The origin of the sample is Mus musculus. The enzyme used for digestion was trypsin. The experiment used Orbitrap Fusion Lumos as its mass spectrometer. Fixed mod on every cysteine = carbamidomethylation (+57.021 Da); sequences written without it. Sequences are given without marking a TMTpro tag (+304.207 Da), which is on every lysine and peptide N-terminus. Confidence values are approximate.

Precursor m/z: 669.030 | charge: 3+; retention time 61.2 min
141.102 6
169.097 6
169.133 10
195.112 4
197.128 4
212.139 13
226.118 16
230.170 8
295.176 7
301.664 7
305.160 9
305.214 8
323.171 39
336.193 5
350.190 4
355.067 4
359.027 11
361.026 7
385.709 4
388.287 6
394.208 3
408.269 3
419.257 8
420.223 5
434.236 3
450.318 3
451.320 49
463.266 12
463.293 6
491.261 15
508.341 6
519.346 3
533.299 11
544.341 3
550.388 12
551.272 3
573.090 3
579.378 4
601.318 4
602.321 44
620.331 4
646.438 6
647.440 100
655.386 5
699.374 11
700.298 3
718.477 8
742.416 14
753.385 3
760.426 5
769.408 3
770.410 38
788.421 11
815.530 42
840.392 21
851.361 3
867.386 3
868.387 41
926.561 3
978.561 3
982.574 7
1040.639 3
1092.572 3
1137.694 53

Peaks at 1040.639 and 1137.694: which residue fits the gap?
The gap equals 97.055 and corresponds to proline (P), which has a residue mass of 97.053.

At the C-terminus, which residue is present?
K, that is, lysine.

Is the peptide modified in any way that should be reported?
Yes, modified as follows: phosphorylation on S3.

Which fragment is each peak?
451.32 [y1]; 550.39 [y2]; 647.44 [y3]; 718.48 [y4]; 815.53 [y5]; 408.27 [y5^2+]; 1040.64 [y7]; 1137.69 [y8]; 419.26 [b1]; 533.30 [b2]; 700.30 [b3]; 868.39 [b5]; 926.56 [y6-NH3]; 602.32 [b3-H3PO4]; 699.37 [b4-H3PO4]; 770.41 [b5-H3PO4]; 851.36 [b5-NH3]; 1092.57 [b8-H3PO4]; 840.39 [a5]; 141.10 [int(PA-CO)]; 169.10 [int(PA)]; 169.13 [int(PV-CO)]; 195.11 [int(PP)]; 197.13 [int(PV)]; 226.12 [int(PQ)]; 323.17 [int(PPQ)]; 394.21 [int(APPQ)]; 420.22 [int(PPQP)]; 491.26 [int(PAPPQ)]; 305.21 [cleaved tag]

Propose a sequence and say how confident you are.
NNS[Phospho]PAPPQPAPVK 0.99

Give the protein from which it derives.
Cyclin-dependent kinase 12 (Cdk12, Q14AX6), residues 1077 to 1089.